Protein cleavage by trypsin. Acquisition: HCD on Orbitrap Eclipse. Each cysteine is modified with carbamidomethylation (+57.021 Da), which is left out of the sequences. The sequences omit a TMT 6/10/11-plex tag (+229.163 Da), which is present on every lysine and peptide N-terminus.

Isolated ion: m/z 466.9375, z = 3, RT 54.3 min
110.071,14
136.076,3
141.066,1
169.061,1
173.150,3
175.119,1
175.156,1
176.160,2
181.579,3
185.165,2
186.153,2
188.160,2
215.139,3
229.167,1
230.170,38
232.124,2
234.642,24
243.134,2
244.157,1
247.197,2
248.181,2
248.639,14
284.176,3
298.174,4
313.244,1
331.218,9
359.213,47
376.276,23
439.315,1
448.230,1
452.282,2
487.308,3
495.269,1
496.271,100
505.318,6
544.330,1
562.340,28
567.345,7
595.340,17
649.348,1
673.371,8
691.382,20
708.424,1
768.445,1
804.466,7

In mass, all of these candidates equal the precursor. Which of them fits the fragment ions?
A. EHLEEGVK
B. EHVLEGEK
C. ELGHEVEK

Candidate B. Counting the matched b and y ions gives 4 for A, 11 for B and 3 for C.

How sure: near certain, 99%
Annotated peaks:
110.07	imm(H)
215.14	LE-CO internal
230.17	tag ion
243.13	LE internal
244.16	y2-H2O 2+
248.64	b2 2+
298.17	b3 2+
331.22	a1
359.21	b1
376.28	y1
487.31	y2-H2O
496.27	b2
505.32	y2
544.33	y3-H2O
562.34	y3
567.35	a3
595.34	b3
673.37	y4-H2O
691.38	y4
708.42	b4
804.47	y5